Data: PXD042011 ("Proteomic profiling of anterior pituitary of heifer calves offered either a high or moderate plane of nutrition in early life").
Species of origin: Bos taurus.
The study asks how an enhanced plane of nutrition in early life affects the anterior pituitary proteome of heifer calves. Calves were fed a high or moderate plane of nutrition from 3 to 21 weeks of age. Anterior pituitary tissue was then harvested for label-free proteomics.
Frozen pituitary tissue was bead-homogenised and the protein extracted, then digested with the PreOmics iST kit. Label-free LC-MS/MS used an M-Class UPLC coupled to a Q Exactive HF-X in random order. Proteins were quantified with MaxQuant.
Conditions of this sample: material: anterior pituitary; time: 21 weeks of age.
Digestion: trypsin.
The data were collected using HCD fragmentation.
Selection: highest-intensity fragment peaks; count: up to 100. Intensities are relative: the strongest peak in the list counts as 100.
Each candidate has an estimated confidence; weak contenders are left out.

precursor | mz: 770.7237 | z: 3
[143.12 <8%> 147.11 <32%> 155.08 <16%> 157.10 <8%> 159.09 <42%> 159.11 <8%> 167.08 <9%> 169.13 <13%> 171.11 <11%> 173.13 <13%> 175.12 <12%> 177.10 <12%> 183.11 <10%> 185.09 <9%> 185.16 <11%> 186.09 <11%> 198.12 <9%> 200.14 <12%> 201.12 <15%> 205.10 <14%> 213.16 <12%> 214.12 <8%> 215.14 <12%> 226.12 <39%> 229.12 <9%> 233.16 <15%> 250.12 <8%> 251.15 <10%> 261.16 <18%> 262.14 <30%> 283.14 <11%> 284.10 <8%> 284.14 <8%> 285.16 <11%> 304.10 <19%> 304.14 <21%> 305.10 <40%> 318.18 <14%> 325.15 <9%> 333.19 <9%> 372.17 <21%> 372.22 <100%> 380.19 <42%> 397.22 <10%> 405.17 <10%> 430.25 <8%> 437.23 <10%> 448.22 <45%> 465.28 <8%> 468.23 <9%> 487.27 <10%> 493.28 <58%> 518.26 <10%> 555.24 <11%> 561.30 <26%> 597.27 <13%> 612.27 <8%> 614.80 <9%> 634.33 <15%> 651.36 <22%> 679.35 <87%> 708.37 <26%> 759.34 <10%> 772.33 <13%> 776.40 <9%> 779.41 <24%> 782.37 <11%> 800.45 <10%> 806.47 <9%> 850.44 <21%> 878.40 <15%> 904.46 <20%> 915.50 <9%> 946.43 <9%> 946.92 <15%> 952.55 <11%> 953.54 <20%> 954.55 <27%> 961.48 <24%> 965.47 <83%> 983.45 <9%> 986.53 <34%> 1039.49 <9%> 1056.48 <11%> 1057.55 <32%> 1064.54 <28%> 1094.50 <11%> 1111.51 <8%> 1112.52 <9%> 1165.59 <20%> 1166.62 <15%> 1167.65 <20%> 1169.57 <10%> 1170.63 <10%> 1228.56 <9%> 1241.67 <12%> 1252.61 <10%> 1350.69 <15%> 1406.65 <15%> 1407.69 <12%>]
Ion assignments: y1 147.11; Imm-W 159.09; a2 215.14; y2 262.14; int PQG 283.14; b3 380.19; int LWP 397.22; int DAAF 405.17; int HLW 437.23; y3 448.22; a4 465.28; b4 493.28; y4 561.30; a5 651.36; b5 679.35; y5 708.37; b6 776.40; y6 779.41; y7 850.44; b7 904.46; b8 961.48; y8 965.47; y9 1064.54; y10 1165.59; y11 1252.61
Sequence: IEHLWPQGPSTVDAAFLWDK - high
Modified residues: none
Molecular formula: C109H156N26O30
Calculated mass: 2309.1481 Da
Mass error: +0.5 ppm
Intensity explained: 40%
Bond coverage: 17 of 19
From protein: Hemopexin (HPX, Q3SZV7)
Organism: Bos taurus
Measured neutral mass: 2309.149 Da
Order not shown by the fragments: I1-H3